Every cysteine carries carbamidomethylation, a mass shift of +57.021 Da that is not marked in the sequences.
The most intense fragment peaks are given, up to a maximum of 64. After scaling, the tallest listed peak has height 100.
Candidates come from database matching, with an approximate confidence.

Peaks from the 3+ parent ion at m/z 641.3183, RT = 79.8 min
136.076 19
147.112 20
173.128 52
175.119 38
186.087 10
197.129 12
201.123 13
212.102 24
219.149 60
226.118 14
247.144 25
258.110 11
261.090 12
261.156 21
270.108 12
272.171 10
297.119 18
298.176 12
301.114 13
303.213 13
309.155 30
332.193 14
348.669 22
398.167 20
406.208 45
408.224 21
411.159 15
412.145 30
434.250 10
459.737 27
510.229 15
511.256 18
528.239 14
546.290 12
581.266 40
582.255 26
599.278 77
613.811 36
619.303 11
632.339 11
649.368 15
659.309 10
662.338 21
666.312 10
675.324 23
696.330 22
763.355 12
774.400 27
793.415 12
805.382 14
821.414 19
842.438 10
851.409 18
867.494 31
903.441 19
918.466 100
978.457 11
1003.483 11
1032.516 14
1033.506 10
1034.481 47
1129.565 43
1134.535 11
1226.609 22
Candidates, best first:
1) QGQDVAPPPNPGDQIFNK | 0.99
Chemical formula: C84H128N24O28
Precursor error: +0.0 ppm
Matched intensity: 54%
Source protein: Microtubule-associated protein RP/EB family member 3 (Mapre3, Q6PER3)
Location: 131-148
Species: Mus musculus
Observed mass: 1920.933 Da
Order not shown by the fragments: Q1-G2, Q3-V5, G12-D13, Q14-I15
Ions assigned:
918.47: y8
599.28: b6
406.21: internal PPPN
1129.57: y10
581.27: b6-H2O
613.81: y11(2+)
309.16: internal PPN
412.15: b4-NH3
459.74: y8(2+)
582.26: b6-NH3
212.10: internal PN
696.33: b7
1226.61: y11
662.34: y12(2+)
261.16: y2
408.22: y3
398.17: internal PGDQ
147.11: y1
821.41: y7
297.12: b3-NH3
510.23: b5-H2O
411.16: b4-H2O
649.37: y5
1032.52: y9
528.24: b5
301.11: internal GQD
270.11: internal PGD
632.34: y5-NH3
186.09: b2

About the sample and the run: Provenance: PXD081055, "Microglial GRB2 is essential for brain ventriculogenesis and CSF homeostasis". Sample species: Mus musculus. The sample: material: whole brain; genotype: wild type (Grb2 fl/fl control). The proteins had been digested by trypsin. Fragmentation by HCD; spectra measured on Q Exactive Plus.